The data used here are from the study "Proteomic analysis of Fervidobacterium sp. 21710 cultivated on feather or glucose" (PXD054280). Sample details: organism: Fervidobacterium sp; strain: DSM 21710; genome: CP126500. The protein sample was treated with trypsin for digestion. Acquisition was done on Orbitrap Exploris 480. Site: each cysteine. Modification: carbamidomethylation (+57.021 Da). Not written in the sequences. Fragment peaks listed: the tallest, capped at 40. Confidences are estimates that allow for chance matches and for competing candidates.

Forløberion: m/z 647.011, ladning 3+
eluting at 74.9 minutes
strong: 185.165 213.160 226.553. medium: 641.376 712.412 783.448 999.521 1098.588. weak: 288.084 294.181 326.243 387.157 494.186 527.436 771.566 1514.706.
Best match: VLIVDGDEVSQ(+0.98)AAPHIFK
Confidence: 95%
PTMs: deamidation on Q11
Chemical formula: C88H139N21O28
Monoisotopic mass: 1938.0098 Da
Explained intensity: 68%
Backbone bonds with an ion: 9 of 17
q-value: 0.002
Observed mass: 1938.011 Da
Order not fixed by the main ion series: V1-L2, D5-E8, S10-Q11, P14-I16, F17-K18
Fragment ions: 185.165 is a2; 213.160 is b2; 288.084 is internal-DGD; 294.181 is y2; 326.243 is b3; 641.376 is y5; 712.412 is y6; 783.448 is y7; 999.521 is y9; 1098.588 is y10; 1514.706 is y14